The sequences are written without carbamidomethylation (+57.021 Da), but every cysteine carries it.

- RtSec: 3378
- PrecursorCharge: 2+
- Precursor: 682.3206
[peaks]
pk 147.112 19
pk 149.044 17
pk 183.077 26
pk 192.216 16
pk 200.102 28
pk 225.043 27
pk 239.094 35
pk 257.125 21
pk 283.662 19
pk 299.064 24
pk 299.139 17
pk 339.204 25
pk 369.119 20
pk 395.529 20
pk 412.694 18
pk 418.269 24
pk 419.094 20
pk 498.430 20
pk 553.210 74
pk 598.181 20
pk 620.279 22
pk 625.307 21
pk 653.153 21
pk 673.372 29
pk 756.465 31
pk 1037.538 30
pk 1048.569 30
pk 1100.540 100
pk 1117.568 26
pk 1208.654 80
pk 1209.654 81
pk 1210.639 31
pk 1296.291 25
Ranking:
- AQGM(ox)INLM(ox)DNPK, 90%
Modified residues: oxidation on M4 and oxidation on M8 | Chemical formula: C55H94N16O20S2 | Calculated monoisotopic mass: 1362.6272 Da | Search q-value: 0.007 | Measured neutral mass: 1362.627 Da | Order not fixed by the main ion series: A1-Q2, M4-L7, M8-P11
Ions assigned: y1 147.11, b2-NH3 183.08, b2 200.10, b3 257.13, y5 620.28, y10-CH4SO 1100.54

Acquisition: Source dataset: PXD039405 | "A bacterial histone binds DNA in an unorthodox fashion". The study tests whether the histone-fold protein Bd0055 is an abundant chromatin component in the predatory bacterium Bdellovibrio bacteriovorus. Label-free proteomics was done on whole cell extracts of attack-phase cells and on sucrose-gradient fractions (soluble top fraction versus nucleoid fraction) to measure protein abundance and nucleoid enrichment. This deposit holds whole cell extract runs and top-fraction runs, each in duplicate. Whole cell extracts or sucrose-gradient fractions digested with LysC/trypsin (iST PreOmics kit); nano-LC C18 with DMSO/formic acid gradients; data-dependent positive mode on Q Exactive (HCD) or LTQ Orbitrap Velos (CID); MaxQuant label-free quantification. Conditions of this sample: organism: Bdellovibrio bacteriovorus; material: cells; extract: whole cell extract; method: Q Exactive, HCD, 120 min gradient. Proteins were proteolysed with trypsin. Acquired with HCD fragmentation.